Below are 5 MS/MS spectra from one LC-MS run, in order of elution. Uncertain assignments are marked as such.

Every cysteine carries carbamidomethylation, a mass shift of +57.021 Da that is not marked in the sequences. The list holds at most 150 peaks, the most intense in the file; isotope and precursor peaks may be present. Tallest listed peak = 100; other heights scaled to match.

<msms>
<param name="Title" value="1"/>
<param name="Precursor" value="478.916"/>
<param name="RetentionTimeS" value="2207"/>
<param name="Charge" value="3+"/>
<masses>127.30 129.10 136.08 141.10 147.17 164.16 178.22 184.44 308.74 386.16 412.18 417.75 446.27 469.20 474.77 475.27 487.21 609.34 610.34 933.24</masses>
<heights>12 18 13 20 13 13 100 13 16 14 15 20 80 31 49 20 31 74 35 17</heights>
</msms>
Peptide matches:
* EK[GG]DPK[GG]YSALR (unlikely, 35%)
Precursor neutral mass: 1433.726 Da
What each peak is:
Imm-Y	136.08
y4	446.27
b3-H2O	469.20
y7++	474.77
y7++ isotope	475.27
b3	487.21
y5	609.34
y5 isotope	610.34

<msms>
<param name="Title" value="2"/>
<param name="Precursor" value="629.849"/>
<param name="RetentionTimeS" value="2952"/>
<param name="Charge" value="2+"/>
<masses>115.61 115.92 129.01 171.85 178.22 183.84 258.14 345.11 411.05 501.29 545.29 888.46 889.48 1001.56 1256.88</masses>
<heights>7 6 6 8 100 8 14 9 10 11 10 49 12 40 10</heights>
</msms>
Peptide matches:
* SAVITK[GG]SWPR (likely, 75%)
Precursor neutral mass: 1257.683 Da
What each peak is:
b3	258.14
y7++	501.29
y4	545.29
y6	888.46
y6 isotope	889.48
y7	1001.56

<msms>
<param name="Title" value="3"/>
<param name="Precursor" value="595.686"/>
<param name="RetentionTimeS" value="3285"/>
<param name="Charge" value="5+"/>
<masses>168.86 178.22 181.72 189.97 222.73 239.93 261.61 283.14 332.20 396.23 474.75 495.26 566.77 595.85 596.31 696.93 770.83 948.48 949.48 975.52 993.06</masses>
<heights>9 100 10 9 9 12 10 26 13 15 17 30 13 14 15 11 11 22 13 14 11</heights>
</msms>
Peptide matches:
* FYGK[GG]NSSYVHGGLDSN[Deamidated]GKPADAVYGQK (possible, 50%)
* FYGK[GG]N[Deamidated]SSYVHGGLDSNGKPADAVYGQK (unlikely, 10%)
Precursor neutral mass: 2973.394 Da
What each peak is for the leading candidate:
a2	283.14
y3	332.20
y9++	474.75
y4	495.26
y9	948.48
y9 isotope	949.48

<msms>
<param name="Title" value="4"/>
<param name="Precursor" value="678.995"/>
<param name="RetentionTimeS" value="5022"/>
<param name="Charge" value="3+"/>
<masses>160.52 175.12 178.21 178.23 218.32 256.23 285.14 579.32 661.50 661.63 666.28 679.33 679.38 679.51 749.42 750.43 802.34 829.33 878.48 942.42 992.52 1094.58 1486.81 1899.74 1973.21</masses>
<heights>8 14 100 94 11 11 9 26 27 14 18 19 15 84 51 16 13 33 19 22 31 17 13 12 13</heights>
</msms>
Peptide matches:
* HFYW[Dioxidation]YLTNEGIQYLR (probable, 90%)
Modifications: dioxidation on W4
Elemental formula: C97H131N23O26
Bonds covered: 9 of 14
Source protein: Small ribosomal subunit protein eS10 (RPS10, P46783)
Species: Homo sapiens
Precursor neutral mass: 2033.963 Da
What each peak is:
y1	175.12
b2	285.14
y4	579.32
b4	666.28
y6	749.42
y6 isotope	750.43
b5	829.33
y7	878.48
b6	942.42
y8	992.52

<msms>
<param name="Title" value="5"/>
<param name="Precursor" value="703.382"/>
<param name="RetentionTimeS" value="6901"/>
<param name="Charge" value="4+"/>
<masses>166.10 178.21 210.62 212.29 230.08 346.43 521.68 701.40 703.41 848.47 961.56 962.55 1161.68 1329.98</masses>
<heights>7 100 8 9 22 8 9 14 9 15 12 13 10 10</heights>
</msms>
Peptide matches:
* DNAPPEK[GG]EVIESLLSLLFVQK[GG]GR (unlikely, 30%)
Precursor neutral mass: 2809.499 Da
What each peak is:
b2	230.08
y5	701.40
y6	848.47
y7	961.56
y7 isotope	962.55
y9	1161.68

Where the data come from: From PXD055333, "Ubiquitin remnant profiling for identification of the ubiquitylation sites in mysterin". The biological material was derived from Homo sapiens. Recorded for this sample: strain: HEK293T; material: cells; genotype: mysterin RING finger and RZ finger mutant (H4014N/H4509A) overexpression; extract: K-ε-GG ubiquitin remnant peptide enrichment. Proteins were proteolysed with trypsin. Acquisition details: instrument Orbitrap Fusion Lumos, fragmentation HCD.